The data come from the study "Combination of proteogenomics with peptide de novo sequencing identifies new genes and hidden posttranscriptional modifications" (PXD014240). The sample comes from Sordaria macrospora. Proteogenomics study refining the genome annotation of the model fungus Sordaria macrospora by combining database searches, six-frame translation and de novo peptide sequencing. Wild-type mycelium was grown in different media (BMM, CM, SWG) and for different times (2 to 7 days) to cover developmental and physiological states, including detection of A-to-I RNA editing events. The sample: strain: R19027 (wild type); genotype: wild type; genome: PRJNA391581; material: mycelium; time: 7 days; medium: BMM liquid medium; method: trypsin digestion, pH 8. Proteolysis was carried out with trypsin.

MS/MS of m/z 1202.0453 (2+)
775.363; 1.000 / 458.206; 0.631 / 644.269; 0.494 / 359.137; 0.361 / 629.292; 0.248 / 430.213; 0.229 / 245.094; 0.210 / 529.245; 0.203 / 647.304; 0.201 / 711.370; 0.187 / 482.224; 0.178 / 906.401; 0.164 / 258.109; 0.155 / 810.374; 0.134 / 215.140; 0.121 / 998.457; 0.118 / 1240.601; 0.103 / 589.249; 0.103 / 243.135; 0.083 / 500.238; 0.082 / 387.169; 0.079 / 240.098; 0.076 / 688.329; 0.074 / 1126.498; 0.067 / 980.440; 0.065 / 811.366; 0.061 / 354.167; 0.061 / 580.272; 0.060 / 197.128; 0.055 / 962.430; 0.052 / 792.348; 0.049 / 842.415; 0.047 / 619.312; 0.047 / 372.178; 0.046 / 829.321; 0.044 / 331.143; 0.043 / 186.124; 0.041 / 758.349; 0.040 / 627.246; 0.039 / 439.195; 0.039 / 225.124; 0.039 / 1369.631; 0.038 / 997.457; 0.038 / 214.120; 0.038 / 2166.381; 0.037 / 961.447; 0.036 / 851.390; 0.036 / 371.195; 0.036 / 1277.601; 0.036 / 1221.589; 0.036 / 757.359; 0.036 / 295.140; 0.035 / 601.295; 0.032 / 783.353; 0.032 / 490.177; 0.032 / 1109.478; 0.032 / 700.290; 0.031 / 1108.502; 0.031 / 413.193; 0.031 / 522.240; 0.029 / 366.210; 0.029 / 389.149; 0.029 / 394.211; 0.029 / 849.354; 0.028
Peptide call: EIEQFYSTQIEEMPM[Oxidation]NVADL
Posterior probability: 0.90
Could also be: none close
Calculated mass: 2402.0658 Da
Share of listed intensity explained: 79%
Backbone bonds with an ion: 9 of 19
Taxon: Sordaria macrospora
Measured neutral mass: 2402.076 Da
Cleavage: one end was not made by the enzyme
Residues whose order the peaks leave open: E1-I2, S7-T8, I10-E12, P14-L20
Peak identities:
775.363; 1.000 (y7) / 458.206; 0.631 (internal-PM[Oxidation]NV) / 644.269; 0.494 (internal-PM[Oxidation]NVAD) / 359.137; 0.361 (internal-PM[Oxidation]N) / 629.292; 0.248 (b5-H2O) / 430.213; 0.229 (none) / 245.094; 0.210 (internal-PM[Oxidation]) / 529.245; 0.203 (internal-PM[Oxidation]NVA) / 647.304; 0.201 (b5) / 711.370; 0.187 (y7-CH4SO) / 482.224; 0.178 (b4-H2O) / 906.401; 0.164 (y8) / 258.109; 0.155 (internal-EQ) / 810.374; 0.134 (b6) / 215.140; 0.121 (a2) / 998.457; 0.118 (b8) / 1240.601; 0.103 (none) / 589.249; 0.103 (none) / 243.135; 0.083 (b2) / 500.238; 0.082 (b4) / 387.169; 0.079 (none) / 240.098; 0.076 (internal-EQ-H2O) / 688.329; 0.074 (none) / 1126.498; 0.067 (b9) / 980.440; 0.065 (b8-H2O) / 811.366; 0.061 (none) / 354.167; 0.061 (b3-H2O) / 580.272; 0.060 (none) / 197.128; 0.055 (none) / 962.430; 0.052 (none) / 792.348; 0.049 (b6-H2O) / 842.415; 0.047 (y8-CH4SO) / 619.312; 0.047 (a5) / 372.178; 0.046 (b3) / 829.321; 0.044 (none) / 331.143; 0.043 (none) / 186.124; 0.041 (internal-NV-CO) / 758.349; 0.040 (y7-NH3) / 627.246; 0.039 (none) / 439.195; 0.039 (none) / 225.124; 0.039 (b2-H2O) / 1369.631; 0.038 (none) / 997.457; 0.038 (none) / 214.120; 0.038 (internal-NV) / 2166.381; 0.037 (none) / 961.447; 0.036 (none) / 851.390; 0.036 (none) / 371.195; 0.036 (internal-IEQ) / 1277.601; 0.036 (y11) / 1221.589; 0.036 (b10-H2O) / 757.359; 0.036 (y7-H2O) / 295.140; 0.035 (none) / 601.295; 0.032 (none) / 783.353; 0.032 (none) / 490.177; 0.032 (internal-MPM[Oxidation]N) / 1109.478; 0.032 (b9-NH3) / 700.290; 0.031 (none) / 1108.502; 0.031 (b9-H2O) / 413.193; 0.031 (none) / 522.240; 0.029 (none) / 366.210; 0.029 (none) / 389.149; 0.029 (none) / 394.211; 0.029 (none) / 849.354; 0.028 (none)